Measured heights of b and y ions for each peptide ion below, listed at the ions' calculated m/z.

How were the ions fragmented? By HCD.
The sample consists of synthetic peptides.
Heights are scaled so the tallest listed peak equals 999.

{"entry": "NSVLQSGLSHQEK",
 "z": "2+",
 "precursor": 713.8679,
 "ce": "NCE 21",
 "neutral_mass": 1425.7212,
 "msms": [[147.113,102,"y1"],[202.082,224,"b2"],[276.155,122,"y2"],[301.151,999,"b3"],[404.214,163,"y3"],[414.235,469,"b4"],[507.254,41,"y9 2+"],[541.273,204,"y4"],[542.293,224,"b5"],[563.796,449,"y10 2+"],[613.330,550,"y11 2+"],[628.305,326,"y5"],[629.325,204,"b6"],[656.846,224,"y12 2+"],[686.347,41,"b7"],[741.389,102,"y6"],[798.410,367,"y7"],[799.431,204,"b8"],[885.442,693,"y8"],[886.463,285,"b9"],[1013.501,530,"y9"],[1023.522,82,"b10"],[1126.585,632,"y10"],[1151.580,82,"b11"],[1225.654,41,"y11"],[1280.623,82,"b12"]]}

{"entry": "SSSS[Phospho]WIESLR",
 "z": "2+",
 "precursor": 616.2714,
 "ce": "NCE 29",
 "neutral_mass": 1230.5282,
 "msms": [[175.071,260,"b2"],[175.119,140,"y1"],[288.203,90,"y2"],[375.235,370,"y3"],[504.278,999,"y4"],[617.362,849,"y5"],[803.441,360,"y6"],[970.439,140,"y7"],[1057.471,50,"y8"]]}

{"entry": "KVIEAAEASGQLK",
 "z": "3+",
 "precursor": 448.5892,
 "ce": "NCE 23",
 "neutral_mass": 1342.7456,
 "msms": [[147.113,110,"y1"],[228.171,20,"b2"],[235.652,20,"b4 2+"],[260.197,120,"y2"],[266.658,300,"y5 2+"],[271.171,80,"b5 2+"],[302.177,320,"y6 2+"],[306.689,200,"b6 2+"],[341.255,90,"b3"],[366.698,60,"y7 2+"],[371.211,220,"b7 2+"],[388.255,40,"y3"],[402.217,50,"y8 2+"],[406.729,90,"b8 2+"],[445.277,529,"y4"],[450.245,50,"b9 2+"],[470.297,150,"b4"],[532.309,999,"y5"],[541.334,769,"b5"],[603.346,799,"y6"],[612.372,619,"b6"],[732.389,240,"y7"],[741.414,410,"b7"],[803.426,20,"y8"],[812.451,80,"b8"]]}

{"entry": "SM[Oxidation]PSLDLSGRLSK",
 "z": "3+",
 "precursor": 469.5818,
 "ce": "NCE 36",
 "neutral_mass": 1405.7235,
 "msms": [[147.113,140,"y1"],[234.145,110,"y2"],[235.075,260,"b2"],[324.195,60,"y6 2+"],[347.229,30,"y3"],[380.737,80,"y7 2+"],[438.251,80,"y8 2+"],[494.793,90,"y9 2+"],[538.309,150,"y10 2+"],[560.352,320,"y5"],[586.835,290,"y11 2+"],[647.383,999,"y6"],[760.468,889,"y7"],[875.495,929,"y8"],[988.579,549,"y9"],[1075.611,899,"y10"]]}

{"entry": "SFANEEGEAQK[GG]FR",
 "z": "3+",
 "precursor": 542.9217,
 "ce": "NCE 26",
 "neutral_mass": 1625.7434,
 "msms": [[175.119,70,"y1"],[235.108,350,"b2"],[282.666,10,"y3 2+"],[306.145,70,"b3"],[322.187,160,"y2"],[346.696,20,"y4 2+"],[382.214,70,"y5 2+"],[420.188,10,"b4"],[475.246,50,"y7 2+"],[539.767,70,"y8 2+"],[549.230,30,"b5"],[564.325,210,"y3"],[604.289,130,"y9 2+"],[653.289,20,"b11 2+"],[661.310,260,"y10 2+"],[678.273,10,"b6"],[692.384,190,"y4"],[696.829,999,"y11 2+"],[763.421,200,"y5"],[770.363,40,"y12 2+"],[864.337,30,"b8"],[892.464,60,"y6"],[949.485,210,"y7"],[1078.528,110,"y8"],[1207.570,30,"y9"]]}

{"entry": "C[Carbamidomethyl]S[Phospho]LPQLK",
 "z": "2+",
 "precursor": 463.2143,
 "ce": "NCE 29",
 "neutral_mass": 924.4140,
 "msms": [[147.113,270,"y1"],[243.158,50,"y4 2+"],[260.197,150,"y2"],[299.700,10,"y5 2+"],[328.036,70,"b2"],[388.255,60,"y3"],[441.120,50,"b3"],[485.308,999,"y4"],[598.392,120,"y5"],[666.232,20,"b5"],[765.391,30,"y6"]]}

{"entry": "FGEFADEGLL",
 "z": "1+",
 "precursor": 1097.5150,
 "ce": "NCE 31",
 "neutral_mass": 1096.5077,
 "msms": [[205.097,200,"b2"],[245.186,40,"y2"],[334.140,999,"b3"],[481.208,140,"b4"],[552.245,100,"b5"],[667.272,160,"b6"],[796.315,50,"b7"],[853.336,120,"b8"],[966.420,30,"b9"]]}

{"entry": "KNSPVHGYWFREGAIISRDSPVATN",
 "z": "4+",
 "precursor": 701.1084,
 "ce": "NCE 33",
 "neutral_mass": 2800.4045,
 "msms": [[133.061,999,"y1"],[234.108,393,"y2"],[243.145,128,"b2"],[305.146,53,"y3"],[330.177,128,"b3"],[332.182,181,"b6 2+"],[357.179,21,"b9 3+"],[360.693,149,"b7 2+"],[427.230,32,"b4"],[442.225,32,"b8 2+"],[501.267,21,"y5"],[526.298,202,"b5"],[535.264,43,"b9 2+"],[543.936,21,"b14 3+"],[619.325,21,"b16 3+"],[663.357,74,"b6"],[686.849,21,"b11 2+"],[694.685,11,"y18 3+"],[715.368,53,"y14 2+"],[720.379,21,"b7"],[738.712,74,"b19 3+"],[751.370,32,"b12 2+"],[759.378,53,"y20 3+"],[767.722,383,"b20 3+"],[800.073,74,"b21 3+"],[815.400,128,"b14 2+"],[824.752,64,"y22 3+"],[833.096,574,"b22 3+"],[853.763,21,"y23 3+"],[856.775,457,"b23 3+"],[866.952,32,"y16 2+"],[871.942,64,"b15 2+"],[890.458,74,"b24 3+"],[891.777,32,"y24 3+"],[928.484,32,"b16 2+"],[959.992,74,"y17 2+"],[1041.524,53,"y18 2+"],[1070.035,191,"y19 2+"],[1138.564,64,"y20 2+"],[1236.625,21,"y22 2+"]]}

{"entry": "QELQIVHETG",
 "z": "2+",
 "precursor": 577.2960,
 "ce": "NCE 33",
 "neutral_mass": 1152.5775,
 "msms": [[177.087,110,"y2"],[258.108,470,"b2"],[306.130,70,"y3"],[371.193,330,"b3"],[392.203,40,"y7 2+"],[443.188,999,"y4"],[499.251,50,"b4"],[542.257,509,"y5"],[612.335,60,"b5"],[655.341,539,"y6"],[783.400,300,"y7"],[896.484,350,"y8"],[1025.526,90,"y9"]]}

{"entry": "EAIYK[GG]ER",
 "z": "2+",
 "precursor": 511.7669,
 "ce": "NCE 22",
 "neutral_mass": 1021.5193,
 "msms": [[175.119,120,"y1"],[201.087,310,"b2"],[304.162,250,"y2"],[314.171,200,"b3"],[355.185,350,"y4 2+"],[411.727,480,"y5 2+"],[447.246,50,"y6 2+"],[477.234,40,"b4"],[546.299,509,"y3"],[709.363,999,"y4"],[719.372,40,"b5"],[822.447,310,"y5"],[848.415,20,"b6"]]}

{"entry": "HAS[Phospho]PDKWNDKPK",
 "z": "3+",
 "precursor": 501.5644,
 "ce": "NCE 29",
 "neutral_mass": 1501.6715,
 "msms": [[147.113,240,"y1"],[209.103,879,"b2"],[244.166,999,"y2"],[358.642,40,"b6 2+"],[372.261,440,"y3"],[376.102,390,"b3"],[394.208,210,"y6 2+"],[451.681,190,"b7 2+"],[458.256,559,"y7 2+"],[487.287,200,"y4"],[508.703,100,"b8 2+"],[515.769,60,"y8 2+"],[564.296,929,"y9 2+"],[566.216,390,"b9 2+"],[588.181,799,"b5"],[601.330,939,"y5"],[630.264,410,"b10 2+"],[647.795,140,"y10 2+"],[678.790,90,"b11 2+"],[683.314,70,"y11 2+"],[716.276,330,"b6"],[787.410,729,"y6"],[915.505,70,"y7"]]}

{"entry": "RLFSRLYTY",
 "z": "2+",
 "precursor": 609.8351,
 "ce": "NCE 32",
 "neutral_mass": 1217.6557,
 "msms": [[182.081,683,"y1"],[270.192,105,"b2"],[283.129,999,"y2"],[330.701,789,"b5 2+"],[387.243,158,"b6 2+"],[417.261,158,"b3"],[446.192,53,"y3"],[468.774,368,"b7 2+"],[504.293,158,"b4"],[519.298,526,"b8 2+"],[715.377,53,"y5"],[802.409,158,"y6"],[949.478,579,"y7"],[1062.562,631,"y8"]]}

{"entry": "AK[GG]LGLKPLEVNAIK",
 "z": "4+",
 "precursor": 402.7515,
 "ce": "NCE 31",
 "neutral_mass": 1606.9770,
 "msms": [[147.113,589,"y1"],[157.595,40,"b2 2+"],[223.142,30,"y4 2+"],[260.197,440,"y2"],[272.676,40,"y5 2+"],[314.182,490,"b2"],[331.234,350,"y3"],[411.763,60,"b7 2+"],[427.266,200,"b3"],[442.266,130,"y8 2+"],[445.277,869,"y4"],[450.270,50,"b12 3+"],[484.288,70,"b4"],[506.314,180,"y9 2+"],[532.827,130,"b9 2+"],[544.345,390,"y5"],[582.361,90,"b10 2+"],[591.366,340,"y11 2+"],[597.372,190,"b5"],[639.382,120,"b11 2+"],[647.908,260,"y12 2+"],[673.388,150,"y6"],[725.467,60,"b6"],[786.472,70,"y7"],[822.520,40,"b7"],[883.525,999,"y8"],[1011.620,50,"y9"]]}

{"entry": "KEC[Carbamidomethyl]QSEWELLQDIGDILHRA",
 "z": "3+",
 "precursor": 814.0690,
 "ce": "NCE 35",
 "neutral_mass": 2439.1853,
 "msms": [[246.156,170,"y2"],[248.653,20,"y4 2+"],[258.145,40,"b2"],[305.195,40,"y5 2+"],[362.709,30,"y6 2+"],[383.215,290,"y3"],[391.219,80,"y7 2+"],[418.175,50,"b3"],[447.761,100,"y8 2+"],[474.698,50,"b7 2+"],[496.299,300,"y4"],[505.275,30,"y9 2+"],[539.219,180,"b8 2+"],[546.234,40,"b4"],[569.304,60,"y10 2+"],[595.761,60,"b9 2+"],[609.383,460,"y5"],[625.846,60,"y11 2+"],[633.266,40,"b5"],[652.303,20,"b10 2+"],[682.388,40,"y12 2+"],[724.410,140,"y6"],[762.309,300,"b6"],[773.846,20,"b12 2+"],[781.432,999,"y7"],[830.388,20,"b13 2+"],[894.516,470,"y8"],[948.388,290,"b7"],[1009.543,629,"y9"],[1077.431,519,"b8"],[1137.601,430,"y10"],[1190.515,380,"b9"],[1250.685,110,"y11"],[1303.599,80,"b10"],[1363.769,40,"y12"]]}